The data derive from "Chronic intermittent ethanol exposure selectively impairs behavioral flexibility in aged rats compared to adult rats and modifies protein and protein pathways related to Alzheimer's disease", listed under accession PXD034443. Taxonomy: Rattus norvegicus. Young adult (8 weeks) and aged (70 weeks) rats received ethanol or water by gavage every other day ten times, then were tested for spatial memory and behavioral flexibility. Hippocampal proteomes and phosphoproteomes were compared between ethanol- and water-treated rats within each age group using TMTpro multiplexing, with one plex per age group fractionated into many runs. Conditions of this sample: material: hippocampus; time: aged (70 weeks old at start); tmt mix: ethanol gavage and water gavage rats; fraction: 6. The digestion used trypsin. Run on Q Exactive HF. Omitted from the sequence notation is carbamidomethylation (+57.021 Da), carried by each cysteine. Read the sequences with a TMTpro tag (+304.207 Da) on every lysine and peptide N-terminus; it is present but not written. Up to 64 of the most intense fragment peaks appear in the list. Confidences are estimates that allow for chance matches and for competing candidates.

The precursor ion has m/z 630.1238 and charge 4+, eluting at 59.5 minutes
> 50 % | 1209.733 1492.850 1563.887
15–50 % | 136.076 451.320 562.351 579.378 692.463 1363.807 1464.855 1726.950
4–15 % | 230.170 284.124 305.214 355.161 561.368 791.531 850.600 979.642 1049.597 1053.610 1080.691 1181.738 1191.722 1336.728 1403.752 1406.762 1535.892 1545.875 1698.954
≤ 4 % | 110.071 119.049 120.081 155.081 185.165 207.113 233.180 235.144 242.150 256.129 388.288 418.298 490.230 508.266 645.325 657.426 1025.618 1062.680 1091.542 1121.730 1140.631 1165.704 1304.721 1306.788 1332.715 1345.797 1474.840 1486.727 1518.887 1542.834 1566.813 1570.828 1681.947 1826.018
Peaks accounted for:
y1 +K: 451.320
y2 +Q: 579.378
y3 +I: 692.463
y4 +V: 791.531
b1 +L: 418.298
b2 +K: 850.600
b3 +E: 979.642
b4 +T: 1080.691
b5 +E: 1209.733
b6 +P: 1306.788
b7 +G: 1363.807
b8 +E: 1492.850
b9 +A: 1563.887
b10 +Y: 1726.950
b11 +V: 1826.018
y2-H2O: 561.368
y2-NH3: 562.351
b4-H2O: 1062.680
b5-H2O: 1191.722
b7-H2O: 1345.797
b8-H2O: 1474.840
b9-H2O: 1545.875
a5: 1181.738
a8: 1464.855
a9: 1535.892
a10: 1698.954
int. PG: 155.081
int. IQ: 242.150
int. EPG: 284.124
int. PGEA: 355.161
Y immonium: 136.076
tag ion: 305.214
Putative peptide: LKETEPGEAYVIQK, 0.99
Modifications: only the fixed ones
Share of listed intensity explained: 87%
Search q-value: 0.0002
Source protein: Microtubule-associated protein 1B (Map1b, P15205)
Position in protein: 860-873
Species: Rattus norvegicus
Order not shown by the fragments: none